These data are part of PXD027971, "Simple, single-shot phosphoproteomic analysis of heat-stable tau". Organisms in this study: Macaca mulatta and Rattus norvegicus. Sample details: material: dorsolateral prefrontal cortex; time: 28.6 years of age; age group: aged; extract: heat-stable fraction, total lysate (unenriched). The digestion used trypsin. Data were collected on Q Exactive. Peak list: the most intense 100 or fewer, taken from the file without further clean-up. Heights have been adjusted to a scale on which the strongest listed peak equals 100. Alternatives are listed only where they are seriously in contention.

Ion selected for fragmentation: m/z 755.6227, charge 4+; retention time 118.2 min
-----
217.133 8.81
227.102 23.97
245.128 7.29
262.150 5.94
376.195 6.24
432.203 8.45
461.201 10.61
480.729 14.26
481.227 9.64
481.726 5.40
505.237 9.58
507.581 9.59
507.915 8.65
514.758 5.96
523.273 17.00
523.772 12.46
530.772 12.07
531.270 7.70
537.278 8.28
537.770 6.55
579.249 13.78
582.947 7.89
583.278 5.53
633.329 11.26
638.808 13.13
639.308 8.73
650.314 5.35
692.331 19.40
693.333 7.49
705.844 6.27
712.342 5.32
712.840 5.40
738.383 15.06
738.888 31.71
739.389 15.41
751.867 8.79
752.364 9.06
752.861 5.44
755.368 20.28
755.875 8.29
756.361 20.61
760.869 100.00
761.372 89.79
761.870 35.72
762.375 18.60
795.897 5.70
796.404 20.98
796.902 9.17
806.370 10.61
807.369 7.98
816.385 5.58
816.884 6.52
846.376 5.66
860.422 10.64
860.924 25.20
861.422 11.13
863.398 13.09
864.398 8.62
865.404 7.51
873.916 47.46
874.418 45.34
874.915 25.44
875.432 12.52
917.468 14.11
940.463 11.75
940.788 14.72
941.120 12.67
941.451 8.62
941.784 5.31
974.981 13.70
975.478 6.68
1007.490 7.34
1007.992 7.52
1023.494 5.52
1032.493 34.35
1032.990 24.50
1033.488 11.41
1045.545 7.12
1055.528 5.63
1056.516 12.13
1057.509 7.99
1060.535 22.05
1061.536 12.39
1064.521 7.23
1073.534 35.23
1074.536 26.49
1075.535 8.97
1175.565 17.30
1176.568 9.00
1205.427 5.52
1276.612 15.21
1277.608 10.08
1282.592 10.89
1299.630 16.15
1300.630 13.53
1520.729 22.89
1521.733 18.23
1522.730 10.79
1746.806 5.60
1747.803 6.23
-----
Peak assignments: 262.15: y2 +SR, 376.20: y3 +N, 505.24: y4 +E, 633.33: y5 +K, 1060.54: y9, 530.77: y9++, 1175.57: y10 +N[Deamidated], 1276.61: y11 +T, 638.81: y11++, 712.34: y12++ +F, 1520.73: y13 +P, 760.87: y13++, 507.58: y13+++, 1746.81: y15 +PE, 873.92: y15++, 582.95: y15+++, 1007.49: y18++ +GPL, 1064.52: y19++ +N, 940.46: y25+++, 245.13: y2-NH3, 751.87: y13-H2O++, 752.36: y13-NH3++, 816.39: y14-H2O++, 816.88: y14-NH3++, 875.43: b8-NH3, 227.10: internal-PE, 461.20: internal-PFTN[Deamidated], 579.25: internal-PSQEH, 692.33: internal-PSQEHL, 507.92: y13+++ isotope, 531.27: y9++ isotope, 583.28: y15+++ isotope, 639.31: y11++ isotope, 693.33: internal-PSQEHL isotope, 712.84: y12++ isotope, 752.86: y13-NH3++ isotope, 761.37: y13++ isotope, 761.87: y13++ 2nd isotope, 762.38: y13++ 3rd isotope, 874.42: y15++ isotope, 874.92: y15++ 2nd isotope, 1007.99: y18++ isotope, 1061.54: y9 isotope, 1176.57: y10 isotope, 1277.61: y11 isotope, 1521.73: y13 isotope, 1522.73: y13 2nd isotope, 1747.80: y15 isotope
Call: VTPSQEHLNGPLPEPFTN[Deamidated]GEIQKENSR (high)
Molecular formula: C130H203N37O46; Share of listed intensity explained: 55%; Cleavages seen: 13 of 26; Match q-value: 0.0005; Order not shown by the fragments: V1-T2, P3-L8, G10-L12, P13-E14, G19-Q22, S26-R27